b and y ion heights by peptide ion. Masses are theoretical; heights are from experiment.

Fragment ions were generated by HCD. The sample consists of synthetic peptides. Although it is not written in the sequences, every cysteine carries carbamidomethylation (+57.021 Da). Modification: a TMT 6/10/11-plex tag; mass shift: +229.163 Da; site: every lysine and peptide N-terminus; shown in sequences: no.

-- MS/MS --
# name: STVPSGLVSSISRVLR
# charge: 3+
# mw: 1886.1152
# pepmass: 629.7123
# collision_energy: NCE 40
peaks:
175.119 <812> = y1
272.190 <31> = y4++
288.203 <62> = y2
315.706 <31> = y5++
317.202 <187> = b1
372.248 <47> = y6++
387.271 <94> = y3
415.764 <47> = y7++
418.250 <343> = b2
459.280 <78> = y8++
508.814 <62> = y9++
517.318 <999> = b3
543.373 <31> = y4
565.356 <47> = y10++
593.867 <47> = y11++
637.383 <47> = y12++
685.909 <468> = y13++
701.403 <94> = b5
735.444 <94> = y14++
750.933 <94> = b13++
758.425 <937> = b6
785.967 <94> = y15++
800.467 <109> = b14++
830.521 <94> = y7
857.009 <172> = b15++
871.509 <437> = b7
917.553 <172> = y8
970.577 <62> = b8
1016.621 <62> = y9
1186.727 <31> = y11
1257.725 <47> = b11
1273.759 <31> = y12
1370.811 <172> = y13

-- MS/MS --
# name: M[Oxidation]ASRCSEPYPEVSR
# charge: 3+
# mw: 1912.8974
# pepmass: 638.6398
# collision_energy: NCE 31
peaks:
175.119 <227> = y1
294.161 <45> = y5++
346.192 <91> = b4++
361.219 <272> = y3
424.219 <91> = y7++
534.244 <409> = b7++
587.315 <318> = y5
664.302 <182> = b9++
690.322 <45> = y11++
750.378 <45> = y6
769.357 <272> = y13++
777.350 <318> = b11++
826.884 <91> = b12++
847.431 <999> = y7
870.400 <91> = b13++
976.473 <45> = y8
1063.505 <45> = y9
1223.536 <45> = y10

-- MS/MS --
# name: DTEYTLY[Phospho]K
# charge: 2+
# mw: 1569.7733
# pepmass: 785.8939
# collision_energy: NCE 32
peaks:
345.197 <999> = b1
376.276 <539> = y1
446.245 <320> = b2
575.287 <799> = b3
619.305 <400> = y2
732.389 <380> = y3
738.351 <430> = b4
833.437 <430> = y4
839.398 <300> = b5
952.482 <170> = b6
996.500 <220> = y5
1125.543 <40> = y6
1195.512 <80> = b7
1226.591 <150> = y7

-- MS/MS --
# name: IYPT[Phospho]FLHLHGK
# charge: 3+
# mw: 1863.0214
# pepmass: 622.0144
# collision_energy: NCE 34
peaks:
285.682 <280> = y3++
342.224 <150> = y4++
343.254 <100> = b1
376.276 <170> = y1
410.753 <190> = y5++
433.297 <599> = y2
467.295 <30> = y6++
506.318 <190> = b2
540.829 <50> = y7++
570.356 <999> = y3
591.302 <20> = b7++
603.370 <30> = b3
683.440 <270> = y4
820.499 <60> = y5
1044.537 <10> = b6

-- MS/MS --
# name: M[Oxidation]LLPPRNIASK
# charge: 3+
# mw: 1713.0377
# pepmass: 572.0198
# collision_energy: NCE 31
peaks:
376.276 <230> = y1
377.206 <240> = b1
463.308 <589> = y2
477.294 <310> = b6++
490.290 <330> = b2
507.816 <90> = y7++
534.345 <979> = y3
556.343 <999> = y8++
590.857 <60> = b8++
603.374 <869> = b3
612.885 <420> = y9++
647.429 <440> = y4
669.427 <669> = y10++
761.472 <669> = y5
1111.678 <50> = y8
1338.776 <50> = b10